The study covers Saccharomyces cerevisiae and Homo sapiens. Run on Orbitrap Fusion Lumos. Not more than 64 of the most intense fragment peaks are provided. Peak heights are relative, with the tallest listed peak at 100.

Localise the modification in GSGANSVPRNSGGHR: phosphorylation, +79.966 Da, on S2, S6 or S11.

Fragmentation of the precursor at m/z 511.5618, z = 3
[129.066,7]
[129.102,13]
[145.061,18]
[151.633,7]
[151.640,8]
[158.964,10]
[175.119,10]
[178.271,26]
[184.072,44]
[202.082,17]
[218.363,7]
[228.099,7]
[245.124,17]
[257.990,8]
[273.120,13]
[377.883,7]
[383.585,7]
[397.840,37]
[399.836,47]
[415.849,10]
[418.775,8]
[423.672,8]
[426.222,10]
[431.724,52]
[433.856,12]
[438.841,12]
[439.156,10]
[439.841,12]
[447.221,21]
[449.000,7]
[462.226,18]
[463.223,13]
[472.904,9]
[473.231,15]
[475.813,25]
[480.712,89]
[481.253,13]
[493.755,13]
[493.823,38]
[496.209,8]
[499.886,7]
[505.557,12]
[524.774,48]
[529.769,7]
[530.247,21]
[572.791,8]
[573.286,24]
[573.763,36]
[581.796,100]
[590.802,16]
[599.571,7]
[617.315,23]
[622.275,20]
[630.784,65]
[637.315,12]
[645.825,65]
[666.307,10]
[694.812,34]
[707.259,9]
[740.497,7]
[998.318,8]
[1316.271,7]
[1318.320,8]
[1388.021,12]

It is S11, and not S6, that fits y8++ at 480.712, y9++ at 530.247 and y6 at 707.259. S11 fits y8++ at 480.712, y10++ at 573.763 and y13++ at 694.812; the alternative, S2, fails to. The modification is located at S11, i.e. GSGANSVPRNS[+79.9663]GGHR.

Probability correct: 99%
Peak identities: 129.066 int. GA, 145.061 b2, 175.119 y1, 184.072 b3-H2O, 202.082 b3, 245.124 a4, 273.120 b4, 423.672 y7-NH3++, 426.222 y4, 431.724 y8-H3PO4++, 462.226 b10-NH3++, 480.712 y8++, 481.253 y9-H3PO4++, 505.557 precursor-H2O+++, 524.774 y10-H3PO4++, 530.247 y9++, 573.763 y10++, 581.796 y11-H3PO4++, 617.315 y12-H3PO4++, 622.275 y11-NH3++, 630.784 y11++, 645.825 y13-H3PO4++, 666.307 y12++, 694.812 y13++, 707.259 y6